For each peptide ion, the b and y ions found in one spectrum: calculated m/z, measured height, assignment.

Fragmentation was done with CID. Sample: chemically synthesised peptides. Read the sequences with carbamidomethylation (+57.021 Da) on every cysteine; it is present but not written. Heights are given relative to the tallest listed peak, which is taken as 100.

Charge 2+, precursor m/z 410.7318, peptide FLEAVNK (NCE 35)
  560.304 / 100 y5
  560.308 / 100 b5
  261.156 / 34 y2
  261.160 / 34 b2
  431.261 / 11 y4
  673.388 / 5 y6
  390.202 / 5 b3
  674.351 / 4 b6
  360.224 / 3 y3
  461.239 / 2 b4
  337.198 / 1 y6++
  147.113 / 1 y1
  280.656 / 1 y5++
  216.134 / 1 y4++

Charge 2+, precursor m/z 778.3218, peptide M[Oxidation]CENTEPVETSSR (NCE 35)
  450.231 / 100 y4
  904.437 / 72 y8
  579.273 / 62 y5
  1119.528 / 48 y10
  1005.485 / 43 y9
  551.159 / 34 b4
  1106.413 / 31 b9
  1248.570 / 29 y11
  652.207 / 29 b5
  308.073 / 26 b2
  437.116 / 25 b3
  977.370 / 21 b8
  349.183 / 20 y3
  775.394 / 15 y7
  1207.461 / 11 b10
  678.342 / 7 y6
  262.151 / 5 y2
  1294.493 / 3 b11
  1381.525 / 3 b12
  388.201 / 2 y7++
  1408.601 / 2 y12
  560.267 / 2 y10++
  878.302 / 2 b7
  704.804 / 1 y12++
  452.722 / 1 y8++
  781.249 / 1 b6
  503.246 / 1 y9++
  339.674 / 1 y6++

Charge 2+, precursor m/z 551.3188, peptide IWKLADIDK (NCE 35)
  802.467 / 100 y7
  674.372 / 64 y6
  494.777 / 42 y8++
  300.171 / 33 b2
  375.224 / 30 y3
  727.414 / 29 b6
  561.288 / 21 y5
  541.350 / 17 b4
  401.737 / 15 y7++
  955.525 / 13 b8
  428.266 / 8 b3
  490.251 / 7 y4
  612.387 / 6 b5
  988.546 / 6 y8
  262.140 / 4 y2
  840.498 / 3 b7
  364.211 / 1 b6++
  281.148 / 1 y5++

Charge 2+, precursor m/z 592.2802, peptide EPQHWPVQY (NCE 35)
  501.743 / 100 b8++
  415.203 / 46 y6++
  310.140 / 42 y2
  506.261 / 23 y4
  182.081 / 16 y1
  874.421 / 15 b7
  678.299 / 12 b5
  1002.479 / 10 b8
  479.233 / 6 y7++
  692.340 / 6 y5
  409.208 / 5 y3
  829.399 / 3 y6
  437.714 / 3 b7++
  957.458 / 2 y7
  227.103 / 1 b2
  388.180 / 1 b6++
  775.352 / 1 b6
  355.161 / 1 b3
  1054.510 / 1 y8

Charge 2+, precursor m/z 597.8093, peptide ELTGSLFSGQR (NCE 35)
  447.231 / 100 y4
  476.746 / 62 y9++
  707.383 / 46 y6
  360.199 / 44 y3
  952.485 / 43 y9
  594.299 / 38 y5
  851.437 / 36 y8
  794.416 / 21 y7
  748.388 / 15 b7
  835.420 / 9 b8
  243.134 / 8 b2
  488.235 / 7 b5
  175.119 / 5 y1
  1020.500 / 5 b10
  303.178 / 4 y2
  344.182 / 4 b3
  426.222 / 4 y8++
  533.288 / 3 y10++
  401.203 / 3 b4
  892.441 / 1 b9
  397.711 / 1 y7++
  1065.569 / 1 y10
  601.319 / 1 b6
  354.195 / 1 y6++
  297.653 / 1 y5++